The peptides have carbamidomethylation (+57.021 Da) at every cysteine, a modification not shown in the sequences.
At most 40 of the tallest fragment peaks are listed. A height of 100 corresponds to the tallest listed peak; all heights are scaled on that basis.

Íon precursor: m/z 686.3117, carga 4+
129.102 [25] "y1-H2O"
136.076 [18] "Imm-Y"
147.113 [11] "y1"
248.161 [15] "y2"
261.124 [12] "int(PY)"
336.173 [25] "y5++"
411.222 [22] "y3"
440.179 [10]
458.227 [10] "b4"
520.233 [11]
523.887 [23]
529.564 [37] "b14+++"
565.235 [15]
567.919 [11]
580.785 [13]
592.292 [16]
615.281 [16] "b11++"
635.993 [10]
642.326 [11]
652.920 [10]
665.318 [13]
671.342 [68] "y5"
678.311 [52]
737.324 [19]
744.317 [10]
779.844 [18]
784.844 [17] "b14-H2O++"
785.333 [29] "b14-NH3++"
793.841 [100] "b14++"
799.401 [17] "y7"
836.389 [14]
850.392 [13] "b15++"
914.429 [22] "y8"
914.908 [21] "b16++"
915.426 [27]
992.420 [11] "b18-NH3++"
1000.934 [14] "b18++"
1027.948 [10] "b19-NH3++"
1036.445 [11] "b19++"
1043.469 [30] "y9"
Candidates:
1) KVDDDRGGRDDENNIEDGAPYYTK [strong, 90%]
Modifications: none
Mass error: +0.4 ppm
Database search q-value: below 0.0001
Protein: 5'-AMP-activated protein kinase subunit beta-1 (LOC113497553, A0A7E5VX75)
Protein positions: 41-64
Observed mass: 2741.218 Da

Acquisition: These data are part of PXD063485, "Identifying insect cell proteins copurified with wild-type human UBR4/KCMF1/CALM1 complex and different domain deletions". The sample was taken from Trichoplusia ni. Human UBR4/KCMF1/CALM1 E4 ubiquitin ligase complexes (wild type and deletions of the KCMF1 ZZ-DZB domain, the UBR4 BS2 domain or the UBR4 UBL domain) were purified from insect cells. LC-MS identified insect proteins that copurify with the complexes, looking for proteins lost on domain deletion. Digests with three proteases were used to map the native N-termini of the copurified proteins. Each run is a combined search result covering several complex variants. The sample: strain: High Five cells; material: purified recombinant human UBR4/KCMF1/CALM1 complex with copurified insect proteins; extract: HisTrap affinity and size-exclusion purification. Protease used: trypsin. The peptide ions were fragmented by HCD; the mass spectrometer was Orbitrap Exploris 480.